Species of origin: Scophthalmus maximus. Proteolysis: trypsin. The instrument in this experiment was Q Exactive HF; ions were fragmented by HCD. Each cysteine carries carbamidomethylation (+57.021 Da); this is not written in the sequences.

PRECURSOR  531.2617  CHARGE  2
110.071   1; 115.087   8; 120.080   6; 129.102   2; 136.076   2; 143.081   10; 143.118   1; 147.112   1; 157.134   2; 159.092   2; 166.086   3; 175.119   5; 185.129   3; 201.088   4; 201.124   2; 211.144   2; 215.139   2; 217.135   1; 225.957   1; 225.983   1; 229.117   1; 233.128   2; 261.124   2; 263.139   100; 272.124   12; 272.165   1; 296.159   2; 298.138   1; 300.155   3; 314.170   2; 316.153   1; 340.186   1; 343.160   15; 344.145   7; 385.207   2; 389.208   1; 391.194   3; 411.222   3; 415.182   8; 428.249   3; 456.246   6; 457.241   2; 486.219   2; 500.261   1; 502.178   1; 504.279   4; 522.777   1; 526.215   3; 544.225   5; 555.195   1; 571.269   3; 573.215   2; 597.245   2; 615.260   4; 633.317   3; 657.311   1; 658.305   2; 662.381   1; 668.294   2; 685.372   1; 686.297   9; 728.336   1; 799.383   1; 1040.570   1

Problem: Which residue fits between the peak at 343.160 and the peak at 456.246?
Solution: The peaks are 113.086 apart, matching leucine or isoleucine (L/I) with residue mass 113.084.

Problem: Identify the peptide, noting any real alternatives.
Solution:
1. AAEAIDDIPF - 99%

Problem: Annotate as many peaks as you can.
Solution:
- 166.086: y1 +F
- 263.139: y2 +P
- 143.081: b2 +AA
- 272.124: b3 +E
- 343.160: b4 +A
- 456.246: b5 +I
- 571.269: b6 +D
- 686.297: b7 +D
- 799.383: b8 +I
- 668.294: b7-H2O
- 115.087: a2
- 428.249: a5
- 658.305: a7
- 157.134: int AI-CO
- 185.129: int AI
- 201.088: int AE
- 201.124: int ID-CO
- 211.144: int IP
- 229.117: int ID
- 296.159: int EAI-H2O
- 300.155: int AID
- 314.170: int EAI
- 344.145: int IDD
- 385.207: int AEAI
- 415.182: int AIDD
- 120.080: Imm-F

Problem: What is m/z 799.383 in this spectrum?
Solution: m/z 799.383 represents b8, namely the first 8 residues (AAEAIDDI), charge 1+.